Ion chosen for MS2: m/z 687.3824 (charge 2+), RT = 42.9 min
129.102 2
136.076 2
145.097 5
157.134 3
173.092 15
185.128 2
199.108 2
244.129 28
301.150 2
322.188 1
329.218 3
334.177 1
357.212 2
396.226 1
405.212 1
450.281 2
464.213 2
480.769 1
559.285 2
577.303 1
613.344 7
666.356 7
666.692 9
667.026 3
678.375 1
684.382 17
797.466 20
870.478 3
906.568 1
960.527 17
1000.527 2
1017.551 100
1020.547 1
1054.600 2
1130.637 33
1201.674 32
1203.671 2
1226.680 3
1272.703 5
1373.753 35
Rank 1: TAAIGYLAYKRF, probability 99%
Modified residues: none | Error: -0.1 ppm | Matched intensity: 90% | Backbone bonds with an ion: 10 of 11 | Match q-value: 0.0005 | Source protein: CDGSH iron-sulfur domain-containing protein 1 (CISD1, Q9NZ45) | Position in protein: 23-34 | Measured neutral mass: 1372.750 Da | Order not shown by the fragments: R11-F12
Identified fragments: 136.076 is Y immonium; 145.097 is a2; 157.134 is int. AI-CO; 173.092 is b2; 185.128 is int. AI; 244.129 is b3; 322.188 is y2; 329.218 is a4; 334.177 is int. IGY; 357.212 is b4; 396.226 is b5-H2O; 405.212 is int. AIGY; 450.281 is y3; 480.769 is y7++; 559.285 is b6-H2O; 577.303 is b6; 613.344 is y4; 678.375 is precursor-H2O++; 684.382 is y5; 797.466 is y6; 960.527 is y7; 1000.527 is y8-NH3; 1017.551 is y8; 1130.637 is y9; 1201.674 is y10; 1272.703 is y11; 1373.753 is precursor

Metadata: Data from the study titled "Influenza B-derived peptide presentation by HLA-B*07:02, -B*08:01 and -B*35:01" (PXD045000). The sample material stems from Homo sapiens. Keep in mind that nobody digested this sample with a protease before measuring it. Acquisition was done on Q Exactive.